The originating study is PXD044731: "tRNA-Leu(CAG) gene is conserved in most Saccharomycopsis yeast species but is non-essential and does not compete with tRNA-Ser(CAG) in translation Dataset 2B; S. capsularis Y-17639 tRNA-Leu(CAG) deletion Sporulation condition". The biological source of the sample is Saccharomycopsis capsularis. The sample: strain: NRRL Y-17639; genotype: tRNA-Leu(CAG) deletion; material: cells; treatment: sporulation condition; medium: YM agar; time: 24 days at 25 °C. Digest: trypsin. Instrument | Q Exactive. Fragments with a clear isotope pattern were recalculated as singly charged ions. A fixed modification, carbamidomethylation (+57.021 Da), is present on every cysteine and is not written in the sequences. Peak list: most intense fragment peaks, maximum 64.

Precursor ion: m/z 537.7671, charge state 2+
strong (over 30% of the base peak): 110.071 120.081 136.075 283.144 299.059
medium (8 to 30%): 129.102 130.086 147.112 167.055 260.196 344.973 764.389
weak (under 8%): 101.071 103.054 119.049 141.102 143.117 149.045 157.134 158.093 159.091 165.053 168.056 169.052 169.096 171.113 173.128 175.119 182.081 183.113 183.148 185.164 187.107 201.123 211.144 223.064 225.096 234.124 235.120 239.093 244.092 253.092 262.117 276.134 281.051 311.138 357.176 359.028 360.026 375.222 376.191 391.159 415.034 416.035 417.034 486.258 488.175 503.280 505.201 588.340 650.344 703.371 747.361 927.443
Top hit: FYNFQDIK (prob. 0.99)
Mods: none
Monoisotopic mass: 1073.5182 Da
Precursor error: +1.3 ppm
Backbone bonds with an ion: 7 of 7
Source protein: Dynamin-related GTPase (DASC09_001610, A0AAV5QE43)
Location: 130-137
Observed mass: 1073.520 Da
Peak labels: immonium Q = 101.071, immonium F = 120.081, y1-H2O = 129.102, y1-NH3 = 130.086, immonium Y = 136.075, y1 = 147.112, int(NF-CO) = 234.124, int(QD) = 244.092, y2 = 260.196, int(NF) = 262.117, int(FQ) = 276.134, a2 = 283.144, b2 = 311.138, int(QDI) = 357.176, y3 = 375.222, int(FQD) = 391.159, y4-NH3 = 486.258, y4 = 503.280, int(NFQD) = 505.201, y5 = 650.344, y6-NH3 = 747.361, y6 = 764.389, y7 = 927.443